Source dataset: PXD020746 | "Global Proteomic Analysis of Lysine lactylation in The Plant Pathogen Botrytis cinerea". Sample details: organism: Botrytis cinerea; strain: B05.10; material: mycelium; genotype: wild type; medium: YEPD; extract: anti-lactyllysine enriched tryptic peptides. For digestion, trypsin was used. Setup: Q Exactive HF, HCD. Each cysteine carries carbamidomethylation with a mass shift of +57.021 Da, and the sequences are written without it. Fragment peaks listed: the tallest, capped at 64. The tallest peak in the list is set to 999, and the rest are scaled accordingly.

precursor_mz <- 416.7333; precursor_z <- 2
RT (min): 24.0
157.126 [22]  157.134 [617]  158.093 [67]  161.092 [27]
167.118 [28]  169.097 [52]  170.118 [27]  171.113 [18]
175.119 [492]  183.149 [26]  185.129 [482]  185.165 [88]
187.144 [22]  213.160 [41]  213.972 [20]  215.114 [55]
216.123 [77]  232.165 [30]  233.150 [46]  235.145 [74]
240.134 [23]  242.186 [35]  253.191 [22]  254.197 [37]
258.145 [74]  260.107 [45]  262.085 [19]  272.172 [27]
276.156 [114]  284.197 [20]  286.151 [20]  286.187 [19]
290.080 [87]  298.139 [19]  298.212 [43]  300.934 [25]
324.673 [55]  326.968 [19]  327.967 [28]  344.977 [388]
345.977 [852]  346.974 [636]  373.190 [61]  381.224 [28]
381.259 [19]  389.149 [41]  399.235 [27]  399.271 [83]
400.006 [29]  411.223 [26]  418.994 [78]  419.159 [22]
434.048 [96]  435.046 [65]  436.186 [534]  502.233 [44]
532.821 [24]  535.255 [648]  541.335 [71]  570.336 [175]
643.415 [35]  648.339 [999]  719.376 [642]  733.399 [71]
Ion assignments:
648.34  y5
535.26  y4
719.38  y6
157.13  a2
436.19  y3
185.13  b2
276.16  y2
185.17  int. IV-CO
290.08  int. CE
258.15  y2-H2O
373.19  int. IVC
324.67  y5^2+
260.11  int. VC
502.23  int. IVCE
298.21  b3
389.15  int. VCE
213.16  int. IV
167.12  b2-H2O
419.16  y3-NH3
284.20  int. AIV
262.09  int. CE-CO
Suggested sequence: LAIVCEK - high
PTMs: only the fixed ones; Molecular formula: C36H65N9O11S; Calculated mass: 831.4524 Da; Share of listed intensity explained: 54%; Backbone bonds with an ion: 5 of 6; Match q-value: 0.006